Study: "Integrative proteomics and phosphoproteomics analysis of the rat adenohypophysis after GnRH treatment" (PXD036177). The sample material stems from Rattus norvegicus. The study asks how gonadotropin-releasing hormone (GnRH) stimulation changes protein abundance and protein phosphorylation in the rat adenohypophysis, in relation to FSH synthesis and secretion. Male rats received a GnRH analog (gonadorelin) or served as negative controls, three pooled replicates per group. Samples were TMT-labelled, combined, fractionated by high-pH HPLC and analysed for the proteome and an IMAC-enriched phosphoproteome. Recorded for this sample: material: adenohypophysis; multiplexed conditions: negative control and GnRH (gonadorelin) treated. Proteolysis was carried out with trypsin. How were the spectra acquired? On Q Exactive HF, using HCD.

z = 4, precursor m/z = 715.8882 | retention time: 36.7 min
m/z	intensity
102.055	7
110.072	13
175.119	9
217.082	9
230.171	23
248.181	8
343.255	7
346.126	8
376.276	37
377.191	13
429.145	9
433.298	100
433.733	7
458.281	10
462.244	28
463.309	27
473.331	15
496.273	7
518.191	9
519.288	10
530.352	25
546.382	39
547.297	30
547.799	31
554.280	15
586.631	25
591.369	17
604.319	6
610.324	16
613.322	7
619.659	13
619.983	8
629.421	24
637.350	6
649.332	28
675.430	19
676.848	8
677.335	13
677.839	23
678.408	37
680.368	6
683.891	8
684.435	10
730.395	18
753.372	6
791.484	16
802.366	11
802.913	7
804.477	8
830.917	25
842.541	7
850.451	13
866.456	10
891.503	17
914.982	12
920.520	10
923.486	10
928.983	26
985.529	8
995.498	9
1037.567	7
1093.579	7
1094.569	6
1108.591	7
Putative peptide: (tmt)-LSNADIHGVHSENGPVLSEELGK(tmt)
Confidence: high, 99%
Lower-ranked matches: none in contention
Elemental formula: C118[13C]8H204N32[15N]2O41
Calculated mass: 2859.5132 Da
Precursor mass error: +3.7 ppm
Backbone bonds with an ion: 13 of 22
Observed mass: 2859.524 Da
Interpreted peaks: 102.055 immonium E | 110.072 immonium H | 230.171 intact tag | 343.255 b1+ | 346.126 int SEE | 376.276 y1+ | 433.298 y2+ | 519.288 b8++ | 546.382 y3+ | 554.280 b14+++ | 586.631 b15+++ | 619.659 b16+++ | 637.350 b10++ | 675.430 y4+ | 730.395 b5+ | 804.477 y5+ | 830.917 b14++ | 891.503 y6+ | 928.983 b16++ | 985.529 b17++ | 1037.567 b8+ | 1093.579 b19++
Probable co-eluting peptide: (tmt)-EHQELGLGMELSQSK(tmt), 3+, precursor 715.39. Ions: 463.309 y2+ | 496.273 b2+ | 591.369 y3+ | 753.372 b4+ | 791.484 y5+ | 866.456 b5+ | 923.486 b6+ | 1108.591 y8+